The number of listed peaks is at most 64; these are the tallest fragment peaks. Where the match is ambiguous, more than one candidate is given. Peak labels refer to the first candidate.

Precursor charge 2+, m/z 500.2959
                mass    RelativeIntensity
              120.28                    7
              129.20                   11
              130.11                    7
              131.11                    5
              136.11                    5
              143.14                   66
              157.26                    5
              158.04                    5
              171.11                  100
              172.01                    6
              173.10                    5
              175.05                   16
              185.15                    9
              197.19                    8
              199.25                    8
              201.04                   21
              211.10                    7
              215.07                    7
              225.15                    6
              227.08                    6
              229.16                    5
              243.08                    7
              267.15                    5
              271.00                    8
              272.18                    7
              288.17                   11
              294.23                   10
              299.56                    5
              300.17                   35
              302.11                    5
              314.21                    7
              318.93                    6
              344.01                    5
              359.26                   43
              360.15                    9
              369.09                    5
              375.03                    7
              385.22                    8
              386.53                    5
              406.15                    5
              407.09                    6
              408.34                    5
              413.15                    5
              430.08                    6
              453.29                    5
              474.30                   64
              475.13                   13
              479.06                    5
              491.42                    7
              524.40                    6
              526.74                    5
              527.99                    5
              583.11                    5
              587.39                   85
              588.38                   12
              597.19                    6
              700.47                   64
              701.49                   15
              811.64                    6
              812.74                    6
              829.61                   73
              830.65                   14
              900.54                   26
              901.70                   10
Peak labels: 143.14: a2, 171.11: b2, 175.05: y1, 288.17: y2, 294.23: y5^2, 300.17: b3, 359.26: y3, 360.15: y3 M+1, 474.30: y4, 475.13: y4 M+1, 587.39: y5, 588.38: y5 M+1, 700.47: y6, 701.49: y6 M+1, 829.61: y7, 830.65: y7 M+1, 900.54: y8, 901.70: y8 M+1
Top candidate: VAELLDALR [very high]
PTMs: none | Calculated mass: 998.5760 Da | Precursor mass error: +1.2 ppm | Share of listed intensity explained: 69% | Cleavages seen: 8 of 8 | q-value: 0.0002 | Neutral mass: 998.577 Da | Residues the ladder does not order: none

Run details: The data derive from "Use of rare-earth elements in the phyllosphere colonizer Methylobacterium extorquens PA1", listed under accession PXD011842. Taxonomy: Methylorubrum extorquens PA1. Sample conditions: strain: PA1; material: bacterial cells. Digestion of the proteins employed trypsin. Instrument: Orbitrap Fusion; fragmentation: HCD. Fragment tolerance: 0.5 m/z.